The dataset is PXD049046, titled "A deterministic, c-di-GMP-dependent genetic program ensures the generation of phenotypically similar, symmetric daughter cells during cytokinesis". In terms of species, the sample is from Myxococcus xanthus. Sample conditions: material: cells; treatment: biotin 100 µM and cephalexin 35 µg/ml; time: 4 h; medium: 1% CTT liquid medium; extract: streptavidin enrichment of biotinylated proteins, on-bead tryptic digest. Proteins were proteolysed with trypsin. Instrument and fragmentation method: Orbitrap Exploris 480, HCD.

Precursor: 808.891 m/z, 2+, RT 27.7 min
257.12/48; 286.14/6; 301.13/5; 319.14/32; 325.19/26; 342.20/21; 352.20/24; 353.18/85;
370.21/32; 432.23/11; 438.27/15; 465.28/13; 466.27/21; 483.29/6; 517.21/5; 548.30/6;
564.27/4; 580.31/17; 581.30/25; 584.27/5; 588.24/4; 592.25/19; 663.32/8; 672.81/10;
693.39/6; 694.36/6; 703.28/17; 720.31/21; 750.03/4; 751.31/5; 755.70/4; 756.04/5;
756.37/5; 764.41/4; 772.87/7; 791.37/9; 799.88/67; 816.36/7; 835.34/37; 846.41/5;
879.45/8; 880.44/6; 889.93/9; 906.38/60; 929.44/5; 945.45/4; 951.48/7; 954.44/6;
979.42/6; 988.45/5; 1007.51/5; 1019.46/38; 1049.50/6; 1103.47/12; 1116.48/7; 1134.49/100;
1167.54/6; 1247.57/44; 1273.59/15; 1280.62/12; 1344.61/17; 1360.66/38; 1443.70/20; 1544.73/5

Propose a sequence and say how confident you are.
QQLIDLADQC(cam)LYH
Match probability: 99%
Lower-ranked matches: n/a

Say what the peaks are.
257.12  b2
301.13  y2-H2O
319.14  y2
342.20  LID internal
352.20  b3-H2O
353.18  b3-NH3
370.21  b3
432.23  y3
465.28  b4-H2O
466.27  b4-NH3
483.29  b4
517.21  DQC(cam)L internal
580.31  b5-H2O
581.30  b5-NH3
592.25  y4
693.39  b6-H2O
703.28  y5-NH3
720.31  y5
799.88  precursor-H2O++
835.34  y6
879.45  b8-H2O
880.44  b8-NH3
906.38  y7
1007.51  b9-H2O
1019.46  y8
1116.48  y9-H2O
1134.49  y9
1167.54  b10-H2O
1247.57  y10
1360.66  y11
1443.70  b12-H2O

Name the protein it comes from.
diguanylate cyclase (HNV28_36875, A0A7Y4IR32), residues 682 to 694 (other genes whose proteins hold it: 1).

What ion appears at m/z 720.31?
The ion at m/z 720.31 is y5, corresponding to the last 5 residues (QCLYH), charge 1+.